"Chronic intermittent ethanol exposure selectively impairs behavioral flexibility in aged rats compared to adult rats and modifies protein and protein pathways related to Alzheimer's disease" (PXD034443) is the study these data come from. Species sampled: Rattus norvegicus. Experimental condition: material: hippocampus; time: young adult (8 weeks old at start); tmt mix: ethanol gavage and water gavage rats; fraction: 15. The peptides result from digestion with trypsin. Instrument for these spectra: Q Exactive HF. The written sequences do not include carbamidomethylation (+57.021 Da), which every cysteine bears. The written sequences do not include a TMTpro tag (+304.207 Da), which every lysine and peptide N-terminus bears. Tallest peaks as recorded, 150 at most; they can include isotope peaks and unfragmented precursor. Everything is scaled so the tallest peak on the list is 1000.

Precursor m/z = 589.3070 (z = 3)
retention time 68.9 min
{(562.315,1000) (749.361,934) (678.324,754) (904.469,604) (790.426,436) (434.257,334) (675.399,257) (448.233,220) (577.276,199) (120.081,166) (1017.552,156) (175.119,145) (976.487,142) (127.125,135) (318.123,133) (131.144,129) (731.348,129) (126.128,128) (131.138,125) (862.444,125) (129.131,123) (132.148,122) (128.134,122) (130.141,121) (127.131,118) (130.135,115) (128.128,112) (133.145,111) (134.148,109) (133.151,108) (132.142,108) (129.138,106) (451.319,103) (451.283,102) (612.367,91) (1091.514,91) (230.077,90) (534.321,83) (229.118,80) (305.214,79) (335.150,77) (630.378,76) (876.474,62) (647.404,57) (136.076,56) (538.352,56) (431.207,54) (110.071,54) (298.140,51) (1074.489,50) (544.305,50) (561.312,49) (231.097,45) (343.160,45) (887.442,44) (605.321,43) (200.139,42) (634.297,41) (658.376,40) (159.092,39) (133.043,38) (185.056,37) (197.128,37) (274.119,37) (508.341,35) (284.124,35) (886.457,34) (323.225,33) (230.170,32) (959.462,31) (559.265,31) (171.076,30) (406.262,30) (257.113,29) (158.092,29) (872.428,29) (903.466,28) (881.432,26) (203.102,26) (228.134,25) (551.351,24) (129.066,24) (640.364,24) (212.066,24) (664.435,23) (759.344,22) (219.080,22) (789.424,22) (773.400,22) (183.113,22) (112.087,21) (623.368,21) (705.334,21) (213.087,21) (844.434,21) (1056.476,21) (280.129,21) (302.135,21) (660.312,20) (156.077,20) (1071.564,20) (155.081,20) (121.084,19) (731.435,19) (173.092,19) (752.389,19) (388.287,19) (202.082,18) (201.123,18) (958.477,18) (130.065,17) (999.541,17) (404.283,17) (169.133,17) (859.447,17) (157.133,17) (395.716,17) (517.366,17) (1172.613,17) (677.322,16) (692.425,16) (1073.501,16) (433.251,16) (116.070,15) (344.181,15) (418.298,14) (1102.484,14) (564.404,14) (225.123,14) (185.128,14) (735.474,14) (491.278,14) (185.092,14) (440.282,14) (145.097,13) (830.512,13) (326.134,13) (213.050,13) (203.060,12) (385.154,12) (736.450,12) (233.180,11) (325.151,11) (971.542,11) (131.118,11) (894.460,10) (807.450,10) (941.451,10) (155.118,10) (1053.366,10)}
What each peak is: 562.32 b2, 749.36 y6, 678.32 y5, 904.47 b5, 790.43 b4, 434.26 b1, 675.40 b3, 448.23 y3, 577.28 y4, 1017.55 b6, 175.12 y1, 976.49 y8, 127.13 reporter, 318.12 y2-17, 131.14 reporter, 731.35 y6-18, 126.13 reporter, 131.14 reporter, 862.44 y7, 129.13 reporter, 132.15 reporter, 128.13 reporter, 130.14 reporter, 127.13 reporter, 130.14 reporter, 128.13 reporter, 133.15 reporter, 134.15 reporter, 133.15 reporter, 132.14 reporter, 129.14 reporter, 1091.51 y9, 230.08 DN internal, 534.32 a2, 229.12 ID internal, 305.21 tag ion, 335.15 y2, 876.47 a5, 647.40 a3, 431.21 y3-17, 1074.49 y9-17, 544.31 b2-18, 231.10 TE internal, 343.16 IDN internal, 887.44 b5-17, 200.14 NL-28 internal, 658.38 b3-17, 133.04 immonium C(cam), 284.12 ATE-18 internal, 886.46 b5-18, 959.46 y8-17, 559.27 y4-18, 406.26 a1, 158.09 y1-17, 203.10 TE-28 internal, 228.13 NL internal, 773.40 b4-17, 112.09 immonium R-17, 213.09 TE-18 internal, 844.43 y7-18, 302.14 ATE internal, 660.31 y5-18, 1071.56 b7-17, 155.08 AT-18 internal, 173.09 AT internal, 202.08 DN-28 internal, 201.12 ID-28 internal, 958.48 y8-18, 999.54 b6-18, 157.13 LA-28 internal, 1172.61 b8-17, 1073.50 y9-18, 344.18 TEL internal, 185.13 LA internal, 145.10 AT-28 internal
Leading candidate: EQIDNLATELCR, probability 99%
Theoretical neutral mass: 1764.9001 Da | Error: -0.5 ppm | Matched intensity: 81%